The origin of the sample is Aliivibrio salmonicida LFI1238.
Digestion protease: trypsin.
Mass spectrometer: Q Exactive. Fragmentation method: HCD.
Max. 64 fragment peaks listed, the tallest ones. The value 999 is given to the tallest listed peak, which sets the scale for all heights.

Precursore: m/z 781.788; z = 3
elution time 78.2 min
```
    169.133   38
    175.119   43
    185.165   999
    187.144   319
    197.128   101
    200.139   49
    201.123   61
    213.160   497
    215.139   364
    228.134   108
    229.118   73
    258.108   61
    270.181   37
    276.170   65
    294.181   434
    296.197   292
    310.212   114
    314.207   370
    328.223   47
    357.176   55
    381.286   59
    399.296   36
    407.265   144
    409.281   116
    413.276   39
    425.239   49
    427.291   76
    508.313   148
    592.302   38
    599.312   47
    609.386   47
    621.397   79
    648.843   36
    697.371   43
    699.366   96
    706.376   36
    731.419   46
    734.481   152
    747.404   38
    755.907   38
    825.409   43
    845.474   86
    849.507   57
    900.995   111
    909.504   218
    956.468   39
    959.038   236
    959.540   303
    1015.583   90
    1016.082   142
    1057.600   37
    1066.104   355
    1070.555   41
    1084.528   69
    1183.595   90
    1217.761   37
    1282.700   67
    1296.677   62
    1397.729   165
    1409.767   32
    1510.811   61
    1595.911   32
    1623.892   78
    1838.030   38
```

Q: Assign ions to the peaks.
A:
294.181  y2+ +FK
407.265  y3+ +L
508.313  y4+ +T
621.397  y5+ +L
734.481  y6+ +I
849.507  y7+ +D
1217.761  y10+ +RLV
609.386  y10++
731.419  y12++ +ED
845.474  y14++ +EV
909.504  y15++ +Q
959.038  y16++ +V
1015.583  y17++ +L
1066.104  y18++ +T
213.160  b2+ +VI
314.207  b3+ +T
427.291  b4+ +L
1282.700  b11+
276.170  y2-H2O+
900.995  y15-NH3++
1057.600  y18-NH3++
296.197  b3-H2O+
409.281  b4-H2O+
185.165  a2+
399.296  a4+
187.144  int(IT-CO)
197.128  int(IT-H2O)
200.139  int(VQ-CO)
201.123  int(EV-CO)
215.139  int(IT)
228.134  int(VQ)
229.118  int(EV)
258.108  int(QE)
310.212  int(ITL-H2O)
328.223  int(ITL)
357.176  int(VQE)
959.540  y16++ isotope
1016.082  y17++ isotope

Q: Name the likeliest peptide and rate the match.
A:
  VITLVQEVEDRLVDILTLFK - 0.99

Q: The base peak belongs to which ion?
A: It is a2+ at m/z 185.165: the first 2 residues (VI), charge 1+, minus CO.

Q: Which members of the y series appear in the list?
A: y2, y3, y4, y5, y6, y7, y10, y12, y14, y15, y16, y17 and y18.

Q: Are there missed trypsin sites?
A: 1; cleavage was missed after R11.